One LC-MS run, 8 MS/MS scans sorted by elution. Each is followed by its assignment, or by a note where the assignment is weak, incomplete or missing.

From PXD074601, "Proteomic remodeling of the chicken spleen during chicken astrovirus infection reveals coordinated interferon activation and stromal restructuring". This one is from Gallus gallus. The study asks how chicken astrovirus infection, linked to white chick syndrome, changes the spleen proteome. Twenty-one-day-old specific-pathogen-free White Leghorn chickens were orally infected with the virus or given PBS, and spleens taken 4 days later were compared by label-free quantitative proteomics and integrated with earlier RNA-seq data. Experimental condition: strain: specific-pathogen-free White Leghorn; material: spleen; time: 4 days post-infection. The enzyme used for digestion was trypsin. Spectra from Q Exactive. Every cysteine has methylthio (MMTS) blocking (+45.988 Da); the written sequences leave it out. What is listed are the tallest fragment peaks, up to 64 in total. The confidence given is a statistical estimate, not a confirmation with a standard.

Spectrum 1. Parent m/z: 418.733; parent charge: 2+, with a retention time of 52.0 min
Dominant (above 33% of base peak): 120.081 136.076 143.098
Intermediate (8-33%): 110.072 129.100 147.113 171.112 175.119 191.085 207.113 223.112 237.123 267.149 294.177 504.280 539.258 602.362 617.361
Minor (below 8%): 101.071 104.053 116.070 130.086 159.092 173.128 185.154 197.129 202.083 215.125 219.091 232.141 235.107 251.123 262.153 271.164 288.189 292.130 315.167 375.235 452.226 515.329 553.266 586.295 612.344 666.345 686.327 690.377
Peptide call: KVFEASR - 0.20; else AVLGSDFK - 0.10
More than one sequence is compatible with the scan.
Fragment matches (first sequence): 120.081 imm. F; 175.119 y1; 504.280 b4; 375.235 b3; 262.153 y2

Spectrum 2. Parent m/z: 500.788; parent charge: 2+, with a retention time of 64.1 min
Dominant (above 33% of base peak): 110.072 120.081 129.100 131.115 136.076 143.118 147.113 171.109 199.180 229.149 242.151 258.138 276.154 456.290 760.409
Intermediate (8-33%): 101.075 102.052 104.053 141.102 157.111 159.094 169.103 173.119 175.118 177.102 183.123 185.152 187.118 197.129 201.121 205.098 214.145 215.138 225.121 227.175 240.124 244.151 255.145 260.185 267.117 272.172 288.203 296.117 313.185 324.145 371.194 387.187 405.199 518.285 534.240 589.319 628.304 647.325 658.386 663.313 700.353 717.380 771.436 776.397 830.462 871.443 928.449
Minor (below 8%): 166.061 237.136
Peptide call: AVLQALEEK - 0.99
Backbone bonds with an ion: 7 of 8
Protein: Nucleolar GTP-binding protein 2 (GNL2, A0A8V0YQ98)
Fragment matches: 143.118 a2; 147.113 y1; 276.154 y2; 589.319 y5; 830.462 y7; 387.187 y3-18; 405.199 y3; 700.353 y6-17; 313.185 internal LQA; 717.380 y6; 518.285 y4

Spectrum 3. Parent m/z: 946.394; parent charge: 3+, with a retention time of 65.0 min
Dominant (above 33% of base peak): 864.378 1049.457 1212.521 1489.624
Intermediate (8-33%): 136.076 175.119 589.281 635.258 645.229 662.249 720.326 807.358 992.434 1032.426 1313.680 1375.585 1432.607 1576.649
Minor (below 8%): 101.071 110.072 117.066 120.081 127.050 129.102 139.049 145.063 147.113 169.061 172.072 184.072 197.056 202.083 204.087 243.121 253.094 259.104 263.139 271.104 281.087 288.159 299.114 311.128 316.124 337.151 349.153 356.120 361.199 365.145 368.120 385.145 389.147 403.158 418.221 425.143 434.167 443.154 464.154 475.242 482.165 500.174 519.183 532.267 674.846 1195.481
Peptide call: unidentified
Seems to contain ions of: GSGNSGGYYGQGSMGGGGWR, 2+, precursor 946.39. Ions: 175.119 y1; 202.083 b3; 316.124 b4; 361.199 y2; 403.158 b5; 418.221 y3; 475.242 y4; 532.267 y5; 589.281 y6; 720.326 y7; 807.358 y8; 864.378 y9; 992.434 y10; 1049.457 y11; 1212.521 y12; 1375.585 y13; 1432.607 y14; 1489.624 y15

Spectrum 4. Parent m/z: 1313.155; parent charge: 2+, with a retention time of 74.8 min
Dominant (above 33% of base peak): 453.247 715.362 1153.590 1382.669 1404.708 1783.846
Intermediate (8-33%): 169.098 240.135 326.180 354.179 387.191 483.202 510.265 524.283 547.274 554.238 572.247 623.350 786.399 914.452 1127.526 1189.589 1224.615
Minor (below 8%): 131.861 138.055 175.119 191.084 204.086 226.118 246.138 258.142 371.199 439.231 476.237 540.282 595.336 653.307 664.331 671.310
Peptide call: none found

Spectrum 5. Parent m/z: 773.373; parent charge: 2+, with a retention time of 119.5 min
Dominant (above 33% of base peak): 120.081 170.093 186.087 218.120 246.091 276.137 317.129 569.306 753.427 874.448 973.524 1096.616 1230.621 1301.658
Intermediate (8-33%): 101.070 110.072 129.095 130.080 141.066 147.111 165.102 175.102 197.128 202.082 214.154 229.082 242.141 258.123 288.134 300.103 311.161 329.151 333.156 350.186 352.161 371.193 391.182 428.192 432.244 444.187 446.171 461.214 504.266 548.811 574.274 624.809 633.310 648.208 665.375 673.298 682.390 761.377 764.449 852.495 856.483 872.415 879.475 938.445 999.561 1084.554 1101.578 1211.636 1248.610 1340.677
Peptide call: none found
Seems to contain ions of: ANFQISNSDEDPFVAIHVDAK, 3+, precursor 773.04. Ions: 147.111 y1; 186.087 b2; 333.156 b3; 432.244 y4; 461.214 b4; 569.306 y5; 682.390 y6; 753.427 y7; 852.495 y8; 999.561 y9; 1096.616 y10; 1211.636 y11; 1340.677 y12

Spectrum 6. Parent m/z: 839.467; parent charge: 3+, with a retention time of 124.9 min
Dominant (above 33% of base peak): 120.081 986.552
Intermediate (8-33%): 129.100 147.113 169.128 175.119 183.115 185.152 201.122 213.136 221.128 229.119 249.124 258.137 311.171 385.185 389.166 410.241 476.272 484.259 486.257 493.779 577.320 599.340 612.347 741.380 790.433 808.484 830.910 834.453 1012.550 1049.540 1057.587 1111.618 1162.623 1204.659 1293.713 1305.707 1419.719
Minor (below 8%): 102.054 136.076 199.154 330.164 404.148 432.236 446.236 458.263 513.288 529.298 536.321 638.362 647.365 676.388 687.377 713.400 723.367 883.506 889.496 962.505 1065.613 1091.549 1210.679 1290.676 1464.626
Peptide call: no confident match
Seems to contain ions of: VETGVLKPGMVVTFAPVNVTTEVK, 3+, precursor 839.13. Ions: 147.113 y1; 229.119 b2; 330.164 b3; 476.272 y4; 486.257 b5; 577.320 y5; 599.340 b6; 676.388 y6; 790.433 y7; 889.496 y8; 986.552 y9; 1012.550 b10; 1057.587 y10; 1111.618 b11; 1204.659 y11; 1210.679 b12; 1305.707 y12

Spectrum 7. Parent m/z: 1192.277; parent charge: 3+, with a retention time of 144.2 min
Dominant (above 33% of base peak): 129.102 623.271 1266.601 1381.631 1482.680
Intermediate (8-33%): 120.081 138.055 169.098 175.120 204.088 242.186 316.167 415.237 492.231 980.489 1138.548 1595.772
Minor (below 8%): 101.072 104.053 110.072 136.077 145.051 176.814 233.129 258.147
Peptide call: LKPAFVKPYGTVTAANSSFLTDGASAMLLMSEEK - 0.90
Backbone bonds with an ion: 9 of 33
Protein: Trifunctional enzyme subunit beta, mitochondrial (HADHB, A0A8V0YB71)
Fragment matches: 129.102 y1-18; 1482.680 y14; 1381.631 y13; 623.271 y5; 1266.601 y12; 1138.548 y10; 492.231 y4; 242.186 b2; 415.237 internal PAFV; 1595.772 y15; 980.489 y8; 316.167 internal PAF; 120.081 imm. F; 169.098 internal PA; 258.147 y2-18; 136.077 imm. Y; 104.053 imm. M

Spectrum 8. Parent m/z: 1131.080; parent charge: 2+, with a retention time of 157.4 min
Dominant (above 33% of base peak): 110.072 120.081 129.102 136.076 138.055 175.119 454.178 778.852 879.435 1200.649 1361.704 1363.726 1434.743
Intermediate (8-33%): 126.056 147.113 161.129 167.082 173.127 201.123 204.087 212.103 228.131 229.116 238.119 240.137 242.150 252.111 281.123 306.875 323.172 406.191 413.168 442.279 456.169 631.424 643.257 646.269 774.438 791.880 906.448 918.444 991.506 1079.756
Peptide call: no reliable match